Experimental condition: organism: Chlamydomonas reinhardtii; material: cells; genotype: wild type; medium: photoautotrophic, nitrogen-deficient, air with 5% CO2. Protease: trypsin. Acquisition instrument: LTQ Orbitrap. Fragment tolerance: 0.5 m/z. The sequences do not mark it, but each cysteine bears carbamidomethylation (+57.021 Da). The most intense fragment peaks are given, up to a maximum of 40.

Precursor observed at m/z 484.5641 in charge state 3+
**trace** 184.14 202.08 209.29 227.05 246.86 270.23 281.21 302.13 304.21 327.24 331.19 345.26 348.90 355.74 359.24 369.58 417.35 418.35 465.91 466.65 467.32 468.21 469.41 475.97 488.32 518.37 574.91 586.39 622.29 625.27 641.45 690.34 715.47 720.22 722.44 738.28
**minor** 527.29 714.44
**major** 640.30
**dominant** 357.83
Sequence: S[Phospho]ISAEGLPEAIER
Reliability: 90%
Alternative assignments: SIS[Phospho]AEGLPEAIER (prob. 10%)
Positional isomers that this scan does not fully resolve.
Modifications: phosphorylation on S1; Molecular formula: C58H99N16O25P; Error: -0.0 ppm; Cleavages seen: 5 of 12; Order not fixed by the main ion series: S1-I2, S3-G6, P8-A10, E12-R13
Assigned peaks (best match): 357.83: y6++; 640.30: b7-H3PO4; 714.44: y6; 527.29: b6-H3PO4; 417.35: y3; 469.41: b10-H3PO4++; 586.39: y11++; 641.45: b7-H3PO4 isotope; 715.47: y6 isotope; 304.21: y2; 625.27: b6; 738.28: b7; 518.37: b10++; 418.35: y3 isotope; 270.23: b3-H3PO4